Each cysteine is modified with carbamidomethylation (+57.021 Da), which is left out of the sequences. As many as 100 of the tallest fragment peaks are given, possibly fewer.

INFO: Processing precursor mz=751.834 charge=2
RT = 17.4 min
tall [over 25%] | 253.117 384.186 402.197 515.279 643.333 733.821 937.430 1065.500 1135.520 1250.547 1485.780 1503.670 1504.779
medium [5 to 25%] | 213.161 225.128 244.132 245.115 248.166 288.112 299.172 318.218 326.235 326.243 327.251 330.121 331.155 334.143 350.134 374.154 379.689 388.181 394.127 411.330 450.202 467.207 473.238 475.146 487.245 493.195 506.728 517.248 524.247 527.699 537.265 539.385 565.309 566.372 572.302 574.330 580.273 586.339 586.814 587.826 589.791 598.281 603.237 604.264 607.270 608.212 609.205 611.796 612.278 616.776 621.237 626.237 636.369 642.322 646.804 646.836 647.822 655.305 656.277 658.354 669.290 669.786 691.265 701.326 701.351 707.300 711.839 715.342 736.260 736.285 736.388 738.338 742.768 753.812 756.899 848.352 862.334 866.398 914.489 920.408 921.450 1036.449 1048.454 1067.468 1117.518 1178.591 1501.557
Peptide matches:
#1 DKTGIGADYDVDSF (0.99)
Calculated mass: 1501.6573 Da | Cleavages seen: 10 of 13 | Neutral mass: 1501.653 Da | Peptide ends: one end was not made by the enzyme | Order taken from the database: D1-K2, T3-G4, Y9-D10
Annotated peaks:
b12+: 1250.547
b4-H2O+: 384.186
b5+: 515.279
b11+: 1135.520
b7+: 643.333
b4+: 402.197
y2+: 253.117
y3-H2O+: 350.134
b2+: 244.132
b10+: 1036.449
b13++ 13C: 669.786
b8++: 379.689
b6+: 572.302
b13++: 669.290
b12-H2O++: 616.776
y4+: 467.207
int(GIGA): 299.172
b11-H2O+: 1117.518

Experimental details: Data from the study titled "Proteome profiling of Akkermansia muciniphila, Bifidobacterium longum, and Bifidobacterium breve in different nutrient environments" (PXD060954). Organism: Akkermansia muciniphila ATCC BAA-835. Sample conditions: strain: ATCC BAA-835; treatment: monoculture; medium: BHI base medium; material: cell pellet; time: 24 h. The sample was digested using trypsin. Instrument = timsTOF Pro.